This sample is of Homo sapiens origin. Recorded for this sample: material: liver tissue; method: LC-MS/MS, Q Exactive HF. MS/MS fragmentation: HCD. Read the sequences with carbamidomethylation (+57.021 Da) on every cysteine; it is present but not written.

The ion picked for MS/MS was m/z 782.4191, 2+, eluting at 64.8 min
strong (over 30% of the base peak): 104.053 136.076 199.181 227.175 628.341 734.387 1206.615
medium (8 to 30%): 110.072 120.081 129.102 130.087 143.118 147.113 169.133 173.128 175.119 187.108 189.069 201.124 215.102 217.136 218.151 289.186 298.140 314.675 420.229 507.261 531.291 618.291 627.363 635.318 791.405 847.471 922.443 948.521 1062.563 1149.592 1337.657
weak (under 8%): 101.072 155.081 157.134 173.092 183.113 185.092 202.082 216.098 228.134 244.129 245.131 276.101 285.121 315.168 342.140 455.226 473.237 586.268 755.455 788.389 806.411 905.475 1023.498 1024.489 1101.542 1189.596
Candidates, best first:
* LLMGSNTIVQSMAAK 99%
Chemical formula: C66H118N18O21S2
Monoisotopic mass: 1562.8160 Da
Intensity explained: 61%
Taxon: Homo sapiens
Measured neutral mass: 1562.824 Da
Stretches of unproven order: none
Annotated peaks: Imm-Q at 101.072, Imm-M at 104.053, y1-H2O at 129.102, y1-NH3 at 130.087, y1 at 147.113, int(MG) at 189.069, a2 at 199.181, y2-NH3 at 201.124, int(SN) at 202.082, int(NT) at 216.098, int(LM-CO) at 217.136, y2 at 218.151, b2 at 227.175, int(VQ) at 228.134, int(LM) at 245.131, int(MGS) at 276.101, y3 at 289.186, int(VQS) at 315.168, y4 at 420.229, y5 at 507.261, y6-NH3 at 618.291, y6 at 635.318, y7 at 734.387, y8 at 847.471, y9 at 948.521, y10 at 1062.563, y11 at 1149.592, y12-NH3 at 1189.596, y12 at 1206.615, y13 at 1337.657